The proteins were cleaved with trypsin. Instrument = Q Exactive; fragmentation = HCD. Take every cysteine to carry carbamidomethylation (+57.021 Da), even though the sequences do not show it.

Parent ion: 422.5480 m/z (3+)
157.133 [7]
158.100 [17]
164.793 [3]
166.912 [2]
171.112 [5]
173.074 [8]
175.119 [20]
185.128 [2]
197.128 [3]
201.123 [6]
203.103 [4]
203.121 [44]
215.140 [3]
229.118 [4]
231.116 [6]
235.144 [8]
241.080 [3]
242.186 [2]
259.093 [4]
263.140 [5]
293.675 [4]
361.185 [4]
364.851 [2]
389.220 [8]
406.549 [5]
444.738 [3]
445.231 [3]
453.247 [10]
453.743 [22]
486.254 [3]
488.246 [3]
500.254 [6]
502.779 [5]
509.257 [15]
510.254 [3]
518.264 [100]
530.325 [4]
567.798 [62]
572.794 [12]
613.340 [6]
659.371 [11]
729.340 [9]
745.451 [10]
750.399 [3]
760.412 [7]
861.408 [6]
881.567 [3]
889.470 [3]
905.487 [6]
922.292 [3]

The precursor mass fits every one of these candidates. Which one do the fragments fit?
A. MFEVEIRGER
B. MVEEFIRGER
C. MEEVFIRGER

Choice B, MVEEFIRGER.

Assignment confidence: confident
What each peak is: y1 at 175.12, int VE-CO at 201.12, a2 at 203.12, int VE at 229.12, b2 at 231.12, int EE-H2O at 241.08, int EE at 259.09, y3 at 361.19, y6++ at 389.22, y7-H2O++ at 444.74, y7-NH3++ at 445.23, y7++ at 453.74, y4-NH3 at 500.25, y8-H2O++ at 509.26, y8++ at 518.26, y9++ at 567.80, y5-NH3 at 613.34, y6-NH3 at 760.41